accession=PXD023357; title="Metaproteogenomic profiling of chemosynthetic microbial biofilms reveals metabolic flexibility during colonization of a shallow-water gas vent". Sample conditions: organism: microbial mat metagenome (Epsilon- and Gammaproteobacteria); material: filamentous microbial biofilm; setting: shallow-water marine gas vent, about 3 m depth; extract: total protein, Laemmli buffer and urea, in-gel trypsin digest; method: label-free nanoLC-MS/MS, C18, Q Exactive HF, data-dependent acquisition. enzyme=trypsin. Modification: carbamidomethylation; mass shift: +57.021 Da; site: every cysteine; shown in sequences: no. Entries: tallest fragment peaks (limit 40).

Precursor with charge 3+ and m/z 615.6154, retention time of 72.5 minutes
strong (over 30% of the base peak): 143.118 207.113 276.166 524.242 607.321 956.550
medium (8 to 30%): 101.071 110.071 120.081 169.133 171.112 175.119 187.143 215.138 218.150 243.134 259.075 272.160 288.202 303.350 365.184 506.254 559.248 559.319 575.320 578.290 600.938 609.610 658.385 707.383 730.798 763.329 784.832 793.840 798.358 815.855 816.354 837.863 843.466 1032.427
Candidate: GITIATSHVEYETETR plus a calcium ion in place of two protons (+37.947 Da), site not determined
Estimated confidence: 0.40
Competing matches: n/a
Precursor neutral mass: 1843.824 Da
Interpreted peaks: 110.07 -> immonium H; 143.12 -> a2; 171.11 -> b2; 175.12 -> y1; 187.14 -> internal IT-CO; 215.14 -> internal IT; 272.16 -> b3; 276.17 -> y2; 506.25 -> y4; 524.24 -> b10^2+; 609.61 -> p-H2O^3+; 730.80 -> y12^2+; 798.36 -> y6; 837.86 -> y14^2+